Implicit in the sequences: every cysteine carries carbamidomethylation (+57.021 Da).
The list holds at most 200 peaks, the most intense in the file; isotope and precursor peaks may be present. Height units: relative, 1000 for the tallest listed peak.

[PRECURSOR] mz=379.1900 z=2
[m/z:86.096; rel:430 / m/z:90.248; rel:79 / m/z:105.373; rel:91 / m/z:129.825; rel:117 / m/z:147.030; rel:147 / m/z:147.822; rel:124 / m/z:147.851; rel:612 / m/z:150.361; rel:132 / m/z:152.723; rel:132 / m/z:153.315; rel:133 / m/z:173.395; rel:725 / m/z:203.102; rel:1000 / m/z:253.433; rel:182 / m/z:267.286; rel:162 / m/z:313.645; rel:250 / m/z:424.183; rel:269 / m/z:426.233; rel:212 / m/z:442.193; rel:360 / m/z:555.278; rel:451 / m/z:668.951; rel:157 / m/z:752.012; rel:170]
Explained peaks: no ion series assigned
Suggested sequence: unidentified

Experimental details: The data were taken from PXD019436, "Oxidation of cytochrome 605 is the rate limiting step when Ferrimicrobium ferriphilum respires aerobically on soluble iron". Species of origin: Ferrimicrobium acidiphilum DSM 19497. The sample: run type: fraction series; strain: DSM 19497; material: cells; fraction: basic reverse phase fraction 12. The protease here was trypsin. MS instrument: Orbitrap Fusion | fragmentation: HCD.